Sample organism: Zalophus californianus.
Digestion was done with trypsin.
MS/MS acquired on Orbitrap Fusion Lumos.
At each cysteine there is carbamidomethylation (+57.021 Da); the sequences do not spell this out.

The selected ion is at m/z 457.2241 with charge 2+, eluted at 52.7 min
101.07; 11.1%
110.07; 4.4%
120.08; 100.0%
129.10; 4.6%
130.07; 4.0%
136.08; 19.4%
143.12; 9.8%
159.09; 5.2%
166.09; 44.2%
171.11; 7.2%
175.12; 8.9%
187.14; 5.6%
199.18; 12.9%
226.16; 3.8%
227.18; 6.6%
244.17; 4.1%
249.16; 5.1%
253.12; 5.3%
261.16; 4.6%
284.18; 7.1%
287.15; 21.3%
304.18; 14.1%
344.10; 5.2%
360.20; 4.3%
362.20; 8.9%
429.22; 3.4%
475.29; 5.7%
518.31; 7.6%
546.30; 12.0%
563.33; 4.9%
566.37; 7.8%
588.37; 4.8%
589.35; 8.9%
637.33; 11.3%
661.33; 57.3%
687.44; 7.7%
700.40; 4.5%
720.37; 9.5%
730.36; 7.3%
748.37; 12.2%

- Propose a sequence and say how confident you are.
  FRIEDSF (probable, 90%)

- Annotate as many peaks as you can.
  y1+: 166.09
y2+: 253.12
b2+: 304.18
b4+: 546.30
b5+: 661.33
b6+: 748.37
b2-NH3+: 287.15
b6-H2O+: 730.36
a4+: 518.31
a6+: 720.37
imm(F): 120.08

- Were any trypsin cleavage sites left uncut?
  Cleavage was missed after R2, for a total of 1.